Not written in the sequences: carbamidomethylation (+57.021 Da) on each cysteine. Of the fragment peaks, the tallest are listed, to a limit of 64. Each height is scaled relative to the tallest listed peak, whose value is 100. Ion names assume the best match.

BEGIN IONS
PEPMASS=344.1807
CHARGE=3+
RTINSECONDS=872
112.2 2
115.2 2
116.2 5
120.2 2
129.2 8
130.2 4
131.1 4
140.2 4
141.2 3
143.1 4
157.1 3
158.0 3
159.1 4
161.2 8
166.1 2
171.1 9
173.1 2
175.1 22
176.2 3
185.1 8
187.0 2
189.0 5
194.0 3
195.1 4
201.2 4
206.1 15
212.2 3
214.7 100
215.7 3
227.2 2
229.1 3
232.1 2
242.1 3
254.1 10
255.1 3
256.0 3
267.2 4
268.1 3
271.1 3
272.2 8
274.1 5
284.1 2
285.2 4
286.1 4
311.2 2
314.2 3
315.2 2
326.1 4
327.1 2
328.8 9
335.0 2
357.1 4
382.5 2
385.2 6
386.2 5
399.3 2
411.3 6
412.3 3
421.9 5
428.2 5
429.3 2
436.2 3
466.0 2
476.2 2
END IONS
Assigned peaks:
- 175.1: y1
- 428.2: y3
- 214.7: y3²⁺
- 328.8: y5²⁺
- 189.0: b2
- 171.1: b2-H2O
- 429.3: y3+i
Sequence: TSADLDPRR (99%)
Mods: none; Matched intensity: 41%; Bond coverage: 4 of 8; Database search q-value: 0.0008

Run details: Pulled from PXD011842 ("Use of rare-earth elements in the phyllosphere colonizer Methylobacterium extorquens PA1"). This sample is of Methylorubrum extorquens PA1 origin. Conditions of this sample: strain: PA1; material: bacterial cells. Protein digestion was performed with trypsin. MS instrument: Orbitrap Fusion | fragmentation: HCD. Fragment tolerance: 0.5 m/z.